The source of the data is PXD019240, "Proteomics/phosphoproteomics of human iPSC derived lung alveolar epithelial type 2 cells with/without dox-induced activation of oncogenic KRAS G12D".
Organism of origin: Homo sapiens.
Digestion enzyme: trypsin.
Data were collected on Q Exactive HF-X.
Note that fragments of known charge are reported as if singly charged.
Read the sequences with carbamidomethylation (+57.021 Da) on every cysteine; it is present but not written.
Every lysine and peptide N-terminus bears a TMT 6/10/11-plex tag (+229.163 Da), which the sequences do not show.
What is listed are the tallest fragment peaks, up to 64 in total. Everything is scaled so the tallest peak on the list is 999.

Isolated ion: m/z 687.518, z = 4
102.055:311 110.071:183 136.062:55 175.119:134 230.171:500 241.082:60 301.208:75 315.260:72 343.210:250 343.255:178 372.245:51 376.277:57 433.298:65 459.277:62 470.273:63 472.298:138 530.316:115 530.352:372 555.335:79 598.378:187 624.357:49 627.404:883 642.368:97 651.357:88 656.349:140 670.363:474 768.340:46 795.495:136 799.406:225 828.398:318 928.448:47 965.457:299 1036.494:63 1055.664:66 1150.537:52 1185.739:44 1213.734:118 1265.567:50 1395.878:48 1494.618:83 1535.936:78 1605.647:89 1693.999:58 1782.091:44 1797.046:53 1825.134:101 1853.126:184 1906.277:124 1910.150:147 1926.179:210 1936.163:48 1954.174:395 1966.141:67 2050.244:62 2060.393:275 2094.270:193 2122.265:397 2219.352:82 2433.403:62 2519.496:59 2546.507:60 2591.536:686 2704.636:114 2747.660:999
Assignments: E immonium at 102.055, H immonium at 110.071, y1+ at 175.119, intact tag at 230.171, a1+ at 315.260, y3+ at 343.210, b1+ at 343.255, b2+ at 472.298, b3-H3PO4+ at 555.335, y6+ at 656.349, b4-H3PO4+ at 670.363, b4+ at 768.340, b5-H3PO4+ at 799.406, y8+ at 828.398, b6-H3PO4+ at 928.448, y9+ at 965.457, y10+ at 1036.494, y11+ at 1150.537, y12+ at 1265.567, y14-H3PO4+ at 1494.618
Rank 1: IET[+79.9663]DEEES[+79.9663]CDNAHGDANQPAR, probability 0.99
Mods: phosphorylation on T3 and phosphorylation on S8
Intensity explained: 33%
Bond coverage: 11 of 20
From protein: Remodeling and spacing factor 1 (RSF1, Q96T23)
Precursor neutral mass: 2746.043 Da